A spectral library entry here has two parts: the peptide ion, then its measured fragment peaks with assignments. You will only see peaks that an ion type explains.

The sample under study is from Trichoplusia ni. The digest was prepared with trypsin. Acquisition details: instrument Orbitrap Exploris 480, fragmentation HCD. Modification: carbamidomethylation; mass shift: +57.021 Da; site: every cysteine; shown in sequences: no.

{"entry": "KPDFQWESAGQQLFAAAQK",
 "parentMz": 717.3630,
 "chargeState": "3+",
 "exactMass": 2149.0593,
 "peaks": [[120.081, 35, "imm(F)"], [129.066, 13, "int AG"], [129.102, 68, "y1-18"], [130.086, 13, "y1-17"], [131.082, 10, "int SA-28"], [147.113, 20, "y1"], [159.076, 11, "int SA"], [159.091, 58, "imm(W)"], [186.087, 36, "int GQ"], [226.155, 13, "b2"], [257.161, 13, "y2-18"], [258.145, 17, "y2-17"], [275.172, 16, "y2"], [344.157, 13, "int SAGQ"], [346.209, 26, "y3"], [417.245, 42, "y4"], [488.284, 52, "y5"], [509.735, 14, "b8^2"], [616.308, 39, "b5"], [635.351, 100, "y6"], [748.435, 75, "y7"], [802.387, 35, "b6"], [876.494, 37, "y8"], [931.435, 25, "b7"], [1004.553, 10, "y9"], [1018.471, 26, "b8"], [1061.577, 24, "y10"], [1071.490, 13, "b9-18"], [1089.505, 17, "b9"], [1146.520, 24, "b10"], [1274.583, 13, "b11"]]}
Probability: 0.99

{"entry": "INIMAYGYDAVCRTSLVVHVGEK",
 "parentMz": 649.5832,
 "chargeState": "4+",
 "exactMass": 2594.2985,
 "peaks": [[129.102, 10, "y1-18"], [136.076, 100, "imm(Y)"], [147.113, 10, "y1"], [175.090, 15, "int MA-28"], [193.097, 10, "int YG-28"], [200.139, 29, "a2"], [203.085, 13, "int MA"], [207.113, 23, "int AY-28"], [211.108, 16, "b2-17"], [217.137, 21, "int IM-28"], [221.092, 9, "int YG"], [228.134, 88, "b2"], [235.107, 9, "int AY"], [245.131, 11, "int IM"], [333.177, 12, "y3"], [341.218, 19, "b3"], [432.245, 22, "y4"], [569.304, 19, "y5"], [668.371, 10, "y6"], [692.873, 9, "y12^2"], [693.376, 12, "y12^2 isotope"], [742.404, 10, "y13^2"], [777.926, 18, "y14^2"], [778.427, 20, "y14^2 isotope"], [835.438, 29, "y15^2"], [835.939, 34, "y15^2 isotope"], [916.972, 15, "y16^2"], [945.480, 57, "y17^2"], [1027.010, 23, "y18^2"], [1027.513, 34, "y18^2 isotope"], [1062.533, 20, "y19^2"], [1063.030, 33, "y19^2 isotope"]]}
Probability: 0.99

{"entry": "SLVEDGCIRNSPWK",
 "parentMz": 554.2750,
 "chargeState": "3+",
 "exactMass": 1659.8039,
 "peaks": [[129.102, 18, "y1-18"], [130.086, 11, "y1-17"], [147.113, 19, "y1"], [159.092, 3, "imm(W)"], [173.128, 100, "a2"], [201.123, 42, "b2"], [229.119, 6, "int VE"], [256.144, 3, "int PW-28"], [284.139, 3, "int PW"], [430.245, 7, "y3"], [517.277, 3, "y4"], [559.282, 22, "y9^2"], [616.795, 24, "y10^2"], [672.313, 10, "y11-18^2"], [681.317, 35, "y11^2"], [730.852, 41, "y12^2"], [1117.557, 4, "y9"], [1232.589, 8, "y10"]]}
Probability: 0.99